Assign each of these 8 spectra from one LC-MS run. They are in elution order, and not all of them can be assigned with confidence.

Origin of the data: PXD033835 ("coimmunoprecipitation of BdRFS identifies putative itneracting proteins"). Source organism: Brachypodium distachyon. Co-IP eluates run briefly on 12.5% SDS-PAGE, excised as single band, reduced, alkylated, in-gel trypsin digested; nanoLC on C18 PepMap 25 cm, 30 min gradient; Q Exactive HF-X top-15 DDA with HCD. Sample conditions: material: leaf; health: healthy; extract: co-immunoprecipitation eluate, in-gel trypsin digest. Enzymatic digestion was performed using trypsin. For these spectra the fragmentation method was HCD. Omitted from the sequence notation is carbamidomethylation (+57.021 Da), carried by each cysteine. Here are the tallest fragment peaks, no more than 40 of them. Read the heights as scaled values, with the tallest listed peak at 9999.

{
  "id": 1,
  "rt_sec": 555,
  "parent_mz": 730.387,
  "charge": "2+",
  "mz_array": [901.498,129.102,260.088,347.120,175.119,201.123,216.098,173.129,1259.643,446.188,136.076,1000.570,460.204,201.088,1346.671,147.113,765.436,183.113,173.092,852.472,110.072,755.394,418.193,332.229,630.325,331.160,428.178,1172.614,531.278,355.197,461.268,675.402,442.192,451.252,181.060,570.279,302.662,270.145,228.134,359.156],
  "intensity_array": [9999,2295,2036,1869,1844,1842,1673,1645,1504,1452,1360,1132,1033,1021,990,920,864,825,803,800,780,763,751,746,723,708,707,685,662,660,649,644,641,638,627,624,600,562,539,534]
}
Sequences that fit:
#1 ISSGDVPETIEGKK	confident
Cleavages seen: 9 of 13; Observed mass: 1458.759 Da
Assignments:
  129.102 y1-H2O
  147.113 y1
  173.129 a2
  183.113 b2-H2O
  201.123 b2
  260.088 int SGD
  270.145 b3-H2O
  332.229 y3
  347.120 int SSGD
  359.156 int SGDV
  442.192 b5-H2O
  451.252 y8++
  460.204 b5
  461.268 y4
  570.279 int PETIE
  630.325 y12++
  675.402 y6
  901.498 y8
  1000.570 y9
  1172.614 y11
  1259.643 y12
  1346.671 y13

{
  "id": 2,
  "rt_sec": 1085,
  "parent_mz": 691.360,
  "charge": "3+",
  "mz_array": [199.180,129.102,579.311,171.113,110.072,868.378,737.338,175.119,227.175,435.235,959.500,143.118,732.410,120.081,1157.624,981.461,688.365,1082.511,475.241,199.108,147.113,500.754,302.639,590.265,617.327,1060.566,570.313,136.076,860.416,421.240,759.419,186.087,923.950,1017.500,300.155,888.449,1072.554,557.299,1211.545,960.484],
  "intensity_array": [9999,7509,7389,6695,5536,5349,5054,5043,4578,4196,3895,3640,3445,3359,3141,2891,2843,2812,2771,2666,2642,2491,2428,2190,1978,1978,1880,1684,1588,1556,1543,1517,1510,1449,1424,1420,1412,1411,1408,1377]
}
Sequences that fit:
#1 LLEYGHMLVQEQDNVKR	fairly confident
Cleavages seen: 4 of 16; Observed mass: 2071.058 Da
Assignments:
  110.072 H immonium
  136.076 Y immonium
  175.119 y1
  199.180 a2
  227.175 b2
  759.419 y6
  888.449 y7

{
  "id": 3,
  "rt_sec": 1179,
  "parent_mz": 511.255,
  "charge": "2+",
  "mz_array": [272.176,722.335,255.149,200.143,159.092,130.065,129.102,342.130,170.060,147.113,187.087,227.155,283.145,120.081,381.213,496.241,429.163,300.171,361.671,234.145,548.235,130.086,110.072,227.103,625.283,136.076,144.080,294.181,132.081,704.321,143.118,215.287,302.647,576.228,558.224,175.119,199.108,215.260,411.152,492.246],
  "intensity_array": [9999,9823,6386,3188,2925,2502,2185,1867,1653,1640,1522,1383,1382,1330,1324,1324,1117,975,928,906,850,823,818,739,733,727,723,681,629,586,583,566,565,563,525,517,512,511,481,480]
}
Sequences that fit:
#1 WLPEDSFK	confident
Cleavages seen: 6 of 7; Observed mass: 1020.495 Da
Assignments:
  120.081 F immonium
  129.102 y1-H2O
  130.086 y1-NH3
  147.113 y1
  159.092 W immonium
  199.108 int PE-CO
  227.103 int PE
  272.176 a2
  294.181 y2
  300.171 b2
  342.130 int PED
  361.671 y6++
  381.213 y3
  429.163 int PEDS
  496.241 y4
  576.228 int PEDSF
  625.283 y5
  704.321 y6-H2O
  722.335 y6

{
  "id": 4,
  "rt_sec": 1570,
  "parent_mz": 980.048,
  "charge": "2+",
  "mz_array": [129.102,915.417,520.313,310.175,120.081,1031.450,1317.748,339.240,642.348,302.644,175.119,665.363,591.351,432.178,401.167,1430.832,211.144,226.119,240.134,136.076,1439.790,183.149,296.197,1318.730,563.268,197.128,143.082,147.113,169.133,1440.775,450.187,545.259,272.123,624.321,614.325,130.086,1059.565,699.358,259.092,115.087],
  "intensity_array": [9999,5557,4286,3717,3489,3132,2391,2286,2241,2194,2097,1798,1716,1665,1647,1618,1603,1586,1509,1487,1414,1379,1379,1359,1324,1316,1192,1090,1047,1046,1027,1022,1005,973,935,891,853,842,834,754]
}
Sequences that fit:
#1 AAEEKLGSQLDILAPIKY	confident
Cleavages seen: 9 of 17; Observed mass: 1958.081 Da
Assignments:
  115.087 a2
  136.076 Y immonium
  143.082 b2
  272.123 b3
  310.175 y2
  339.240 int PIK
  401.167 b4
  520.313 y4
  563.268 b11-NH3++
  591.351 y5
  642.348 b6
  699.358 b7
  1317.748 y12
  1430.832 y13
  1439.790 b14

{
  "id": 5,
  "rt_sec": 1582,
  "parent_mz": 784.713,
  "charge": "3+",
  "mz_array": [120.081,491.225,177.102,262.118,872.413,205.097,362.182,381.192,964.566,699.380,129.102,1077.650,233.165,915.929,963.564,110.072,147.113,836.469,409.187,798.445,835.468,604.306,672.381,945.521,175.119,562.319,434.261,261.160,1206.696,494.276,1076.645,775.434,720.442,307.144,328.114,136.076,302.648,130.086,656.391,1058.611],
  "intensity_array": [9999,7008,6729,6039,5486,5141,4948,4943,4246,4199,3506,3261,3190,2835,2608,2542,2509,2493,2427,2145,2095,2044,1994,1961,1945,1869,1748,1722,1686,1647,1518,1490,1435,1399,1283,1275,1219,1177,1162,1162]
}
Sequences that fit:
#1 GFGFISPDDGGEDLFVHQSSIK	confident
Cleavages seen: 11 of 21; Observed mass: 2351.117 Da
Assignments:
  110.072 H immonium
  120.081 F immonium
  129.102 y1-H2O
  130.086 y1-NH3
  147.113 y1
  177.102 a2
  205.097 b2
  233.165 int FI-CO
  261.160 int FI
  262.118 b3
  328.114 int PDD
  381.192 a4
  409.187 b4
  434.261 y4
  562.319 y5
  699.380 y6
  798.445 y7
  872.413 y16++
  915.929 y17++
  945.521 y8

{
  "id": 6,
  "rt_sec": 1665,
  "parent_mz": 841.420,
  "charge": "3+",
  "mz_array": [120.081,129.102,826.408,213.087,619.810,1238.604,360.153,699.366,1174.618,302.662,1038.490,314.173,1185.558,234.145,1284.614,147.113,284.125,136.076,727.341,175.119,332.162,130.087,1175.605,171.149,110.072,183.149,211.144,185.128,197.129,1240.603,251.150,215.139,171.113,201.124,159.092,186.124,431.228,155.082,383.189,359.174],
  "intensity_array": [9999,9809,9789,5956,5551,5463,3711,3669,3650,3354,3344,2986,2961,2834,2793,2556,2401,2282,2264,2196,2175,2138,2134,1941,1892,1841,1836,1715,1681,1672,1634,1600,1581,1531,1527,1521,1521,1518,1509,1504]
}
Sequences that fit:
#1 HLEPSYVPDFVPGEVM[Oxidation]ATFGVSK	fairly confident
Cleavages seen: 8 of 22; Observed mass: 2521.238 Da
Assignments:
  110.072 H immonium
  120.081 F immonium
  129.102 y1-H2O
  130.087 y1-NH3
  136.076 Y immonium
  147.113 y1
  155.082 int PG
  197.129 int VP
  213.087 int PD
  234.145 y2
  251.150 b2
  284.125 int PGE
  360.153 int PDF
  383.189 int VPGE
  619.810 y12++
  727.341 b6
  826.408 b7
  1038.490 b9
  1185.558 b10
  1238.604 y12
  1284.614 b11

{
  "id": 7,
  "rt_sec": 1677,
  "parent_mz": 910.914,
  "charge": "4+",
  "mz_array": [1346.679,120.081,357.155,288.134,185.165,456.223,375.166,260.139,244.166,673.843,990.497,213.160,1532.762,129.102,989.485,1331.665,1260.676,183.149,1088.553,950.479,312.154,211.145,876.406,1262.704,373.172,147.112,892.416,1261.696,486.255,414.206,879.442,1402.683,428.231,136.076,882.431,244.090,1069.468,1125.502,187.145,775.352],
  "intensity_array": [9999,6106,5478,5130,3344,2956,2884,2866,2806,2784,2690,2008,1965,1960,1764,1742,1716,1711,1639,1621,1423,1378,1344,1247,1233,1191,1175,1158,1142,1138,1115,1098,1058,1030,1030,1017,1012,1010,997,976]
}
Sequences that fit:
#1 VISGEVDQSDQSFLDDDQMEAGWVLTCHAYPK	fairly confident
Cleavages seen: 10 of 31; Observed mass: 3639.627 Da
Assignments:
  120.081 F immonium
  129.102 y1-H2O
  136.076 Y immonium
  147.112 y1
  185.165 a2
  213.160 b2
  244.166 y2
  357.155 int LTC-H2O
  373.172 int SGEV
  375.166 int LTC
  486.255 b5
  775.352 y6
  876.406 y7
  989.485 y8
  1088.553 y9
  1331.665 y11
  1402.683 y12

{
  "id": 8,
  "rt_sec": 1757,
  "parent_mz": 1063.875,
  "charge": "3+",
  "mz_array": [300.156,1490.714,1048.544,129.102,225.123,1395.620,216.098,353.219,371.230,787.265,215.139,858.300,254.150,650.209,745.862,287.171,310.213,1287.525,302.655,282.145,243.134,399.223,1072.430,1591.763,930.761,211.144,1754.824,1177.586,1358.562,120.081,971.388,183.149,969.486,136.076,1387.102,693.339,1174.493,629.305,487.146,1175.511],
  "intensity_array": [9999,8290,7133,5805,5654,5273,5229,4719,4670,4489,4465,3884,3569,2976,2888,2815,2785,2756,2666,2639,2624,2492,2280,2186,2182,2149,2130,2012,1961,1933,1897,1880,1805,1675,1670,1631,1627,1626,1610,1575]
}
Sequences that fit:
#1 SAGVGQFLFISSAGIYTPTDEPPHVEGDAVK	tentative
Observed mass: 3188.603 Da
Assignments:
  120.081 F immonium
  129.102 y1-H2O
  136.076 Y immonium
  216.098 b3
  282.145 int TPT-H2O
  300.156 int TPT
  629.305 b7-H2O
  745.862 y14++
  1048.544 y10
  1177.586 y11
  1490.714 y14
  1591.763 y15
  1754.824 y16